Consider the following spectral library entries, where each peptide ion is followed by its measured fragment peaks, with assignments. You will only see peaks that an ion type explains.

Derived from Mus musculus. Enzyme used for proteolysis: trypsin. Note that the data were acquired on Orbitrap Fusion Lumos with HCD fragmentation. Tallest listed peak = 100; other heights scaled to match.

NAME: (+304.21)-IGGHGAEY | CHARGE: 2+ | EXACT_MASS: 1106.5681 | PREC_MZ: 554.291
        mass    abundance   Annotation
     110.071           20   H immonium
     136.076            2   Y immonium
     167.093            1 GH-28 internal
     173.092            2 AE-28 internal
     182.081            2           y1
     195.087            3  GH internal
     201.087            2  AE internal
     252.109            2 GGH internal
     258.108            3 GAE internal
     266.125            1 HGA internal
     293.113            9        y2-18
     305.214            4    whole tag
     335.203           61         b4^2
     354.709            5      b5-18^2
     363.714          100         b5^2
     390.227            3      b6-18^2
     390.303            3           a1
     395.167            1 HGAE internal
     399.233           33         b6^2
     418.298            6           b1
     454.749            3      b7-18^2
     463.754           17         b7^2
     475.320            6           b2
     504.346            2           a3
     532.341           41           b3
     545.286            3  parent-18^2
     576.240            3           y5
     641.404            7           a4
     669.399            5           b4
     690.283            3           y7
     726.421            3           b5
     797.458            1           b6
Estimated confidence: firm

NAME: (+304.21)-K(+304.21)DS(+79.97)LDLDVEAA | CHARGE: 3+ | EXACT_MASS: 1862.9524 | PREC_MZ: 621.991
        mass    abundance   Annotation
     161.092           20           y2
     201.123            5 LD-28 internal
     229.118           13  LD internal
     305.214           12    whole tag
     369.262            5         b1^2
     426.775           12         b2^2
     461.286            9      b3-98^2
     517.828           14      b4-98^2
     575.341           43      b5-98^2
     624.330           53         b5^2
     631.883           15      b6-98^2
     680.872            8         b6^2
     689.397          100      b7-98^2
     729.379            6      b7-18^2
     738.385           98         b7^2
     738.931           15      b8-98^2
     787.919           14         b8^2
     803.452           13      b9-98^2
     852.441            6         b9^2
Estimated confidence: firm